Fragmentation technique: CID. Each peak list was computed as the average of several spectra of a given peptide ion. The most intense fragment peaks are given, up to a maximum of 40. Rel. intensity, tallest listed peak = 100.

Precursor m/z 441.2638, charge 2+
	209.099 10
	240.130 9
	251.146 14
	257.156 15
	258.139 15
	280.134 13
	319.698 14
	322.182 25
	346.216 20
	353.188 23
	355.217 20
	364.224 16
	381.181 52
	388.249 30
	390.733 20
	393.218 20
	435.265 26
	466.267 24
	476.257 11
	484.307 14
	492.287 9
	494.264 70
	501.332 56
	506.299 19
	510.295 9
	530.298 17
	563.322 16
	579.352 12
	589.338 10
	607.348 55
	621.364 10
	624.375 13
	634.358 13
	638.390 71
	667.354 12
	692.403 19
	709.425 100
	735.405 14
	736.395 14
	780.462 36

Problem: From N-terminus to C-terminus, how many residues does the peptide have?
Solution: It has 8 residues.

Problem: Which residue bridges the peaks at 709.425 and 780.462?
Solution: The observed gap, 71.037, agrees with the residue mass of alanine (A), 71.037.

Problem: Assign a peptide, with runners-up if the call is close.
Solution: TAAHLLQK
Certainty: very high, 99%

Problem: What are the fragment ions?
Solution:
m/z 209.099: internal AH
m/z 251.146: internal HL
m/z 257.156: y2-H2O
m/z 258.139: y2-NH3
m/z 280.134: internal AAH
m/z 319.698: y5++
m/z 322.182: internal AHL
m/z 353.188: a4
m/z 355.217: y6++
m/z 364.224: internal HLL
m/z 381.181: b4
m/z 388.249: y3
m/z 390.733: y7++
m/z 393.218: internal AAHL
m/z 435.265: internal AHLL
m/z 466.267: a5
m/z 476.257: b5-H2O
m/z 484.307: y4-NH3
m/z 492.287: internal HLLQ
m/z 494.264: b5
m/z 501.332: y4
m/z 579.352: a6
m/z 589.338: b6-H2O
m/z 607.348: b6
m/z 621.364: y5-NH3
m/z 638.390: y5
m/z 692.403: y6-NH3
m/z 709.425: y6
m/z 735.405: b7
m/z 780.462: y7